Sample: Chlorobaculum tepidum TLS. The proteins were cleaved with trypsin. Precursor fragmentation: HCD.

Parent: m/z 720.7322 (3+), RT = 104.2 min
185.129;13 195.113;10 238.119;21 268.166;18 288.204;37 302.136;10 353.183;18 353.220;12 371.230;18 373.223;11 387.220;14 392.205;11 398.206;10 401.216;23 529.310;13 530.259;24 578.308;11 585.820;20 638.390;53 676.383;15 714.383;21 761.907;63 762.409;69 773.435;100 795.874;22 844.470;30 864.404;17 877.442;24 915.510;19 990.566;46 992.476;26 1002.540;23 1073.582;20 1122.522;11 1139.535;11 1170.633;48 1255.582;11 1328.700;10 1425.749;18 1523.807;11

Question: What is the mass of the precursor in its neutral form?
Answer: M = (m/z − 1.00728) × 3 = 2159.175 Da.

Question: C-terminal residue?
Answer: Arginine, i.e. R.

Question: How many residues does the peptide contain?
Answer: The peptide is 21 residues long.

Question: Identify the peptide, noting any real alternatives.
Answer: KLEPVAPPSAPASAAPFKPER 0.99

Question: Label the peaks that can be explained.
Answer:
773.435,y6+
762.409,y15++ isotope
761.907,y15++
638.390,b6+
1170.633,y11+
990.566,b10+
844.470,y7+
1002.540,y9+
401.216,y3+
1073.582,y10+
585.820,y11++
915.510,y8+
1425.749,y14+
371.230,b3+
353.183,int APPS
268.166,int PVA
676.383,y5+
387.220,y6++
529.310,y4+
353.220,b3-H2O+
373.223,int PFK
195.113,int PP
1328.700,y13+
398.206,int PASAA
Looks chimeric with: VSDFDYALPEER (2+, m/z 720.83): b3+ 302.136, y4+ 530.259, y6+ 714.383, y7+ 877.442, y8+ 992.476, y9+ 1139.535